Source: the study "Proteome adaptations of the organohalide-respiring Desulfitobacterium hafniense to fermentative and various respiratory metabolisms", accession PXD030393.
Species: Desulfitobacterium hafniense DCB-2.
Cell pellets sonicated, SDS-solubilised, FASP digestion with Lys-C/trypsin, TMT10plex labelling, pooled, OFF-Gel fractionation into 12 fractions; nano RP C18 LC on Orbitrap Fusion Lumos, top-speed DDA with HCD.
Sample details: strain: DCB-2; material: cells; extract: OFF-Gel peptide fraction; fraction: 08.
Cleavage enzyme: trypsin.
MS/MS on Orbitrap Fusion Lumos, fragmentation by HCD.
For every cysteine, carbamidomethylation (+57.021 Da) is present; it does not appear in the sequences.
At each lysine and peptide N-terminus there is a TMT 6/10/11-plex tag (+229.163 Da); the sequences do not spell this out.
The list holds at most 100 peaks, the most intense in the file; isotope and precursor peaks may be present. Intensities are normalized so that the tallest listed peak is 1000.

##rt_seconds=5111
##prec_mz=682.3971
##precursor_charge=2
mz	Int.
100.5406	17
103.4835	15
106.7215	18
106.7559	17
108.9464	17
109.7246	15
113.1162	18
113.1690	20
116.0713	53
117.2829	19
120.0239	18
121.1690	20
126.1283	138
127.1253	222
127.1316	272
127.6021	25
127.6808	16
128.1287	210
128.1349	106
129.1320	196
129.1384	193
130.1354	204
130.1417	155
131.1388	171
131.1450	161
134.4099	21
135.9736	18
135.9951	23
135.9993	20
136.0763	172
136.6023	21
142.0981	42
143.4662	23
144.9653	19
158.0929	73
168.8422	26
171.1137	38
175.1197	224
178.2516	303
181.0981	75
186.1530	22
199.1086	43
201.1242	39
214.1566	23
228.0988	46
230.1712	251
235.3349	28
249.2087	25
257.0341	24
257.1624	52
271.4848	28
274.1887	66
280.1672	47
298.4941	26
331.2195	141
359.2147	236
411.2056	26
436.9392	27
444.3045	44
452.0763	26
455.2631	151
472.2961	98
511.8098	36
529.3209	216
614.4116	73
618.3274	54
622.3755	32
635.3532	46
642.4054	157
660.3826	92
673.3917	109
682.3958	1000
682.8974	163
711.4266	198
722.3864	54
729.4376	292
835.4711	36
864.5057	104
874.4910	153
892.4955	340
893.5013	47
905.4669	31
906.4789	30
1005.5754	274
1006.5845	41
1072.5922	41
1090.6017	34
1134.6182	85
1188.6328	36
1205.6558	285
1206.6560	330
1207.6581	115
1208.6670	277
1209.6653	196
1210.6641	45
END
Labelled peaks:
mz,ion
175.1197,y(1)+
274.1887,y(2)+
635.3532,y(5)+
722.3864,y(6)+
835.4711,y(7)+
1005.5754,y(9)+
359.2147,b(1)+
472.2961,b(2)+
529.3209,b(3)+
642.4054,b(4)+
729.4376,b(5)+
892.4955,b(6)+
1090.6017,b(8)+
158.0929,y(1)-NH3+
257.1624,y(2)-NH3+
455.2631,y(4)-NH3+
618.3274,y(5)-NH3+
711.4266,b(5)-H2O+
874.4910,b(6)-H2O+
1072.5922,b(8)-H2O+
331.2195,a(1)+
444.3045,a(2)+
614.4116,a(4)+
864.5057,a(6)+
673.3917,precursor-H2O++
682.3958,precursor++
171.1137,LG internal
181.0981,PT-H2O internal
199.1086,PT internal
201.1242,IS internal
136.0763,Imm-Y
230.1712,intact tag
126.1283,tag reporter
127.1253,tag reporter
127.1316,tag reporter
128.1287,tag reporter
128.1349,tag reporter
129.1320,tag reporter
129.1384,tag reporter
130.1354,tag reporter
130.1417,tag reporter
131.1388,tag reporter
131.1450,tag reporter
682.8974,precursor++ isotope
893.5013,b(6)+ isotope
1006.5845,y(9)+ isotope
ID: ELGISYPTVR [99%]
Error: +6.3 ppm
Matched intensity: 72%
Protein match: DUF2089 domain-containing protein (Dhaf_1086, B8FZS2)
Location: 66-75
Organism: Desulfitobacterium hafniense
Neutral mass: 1362.780 Da
Stretches of unproven order: P7-T8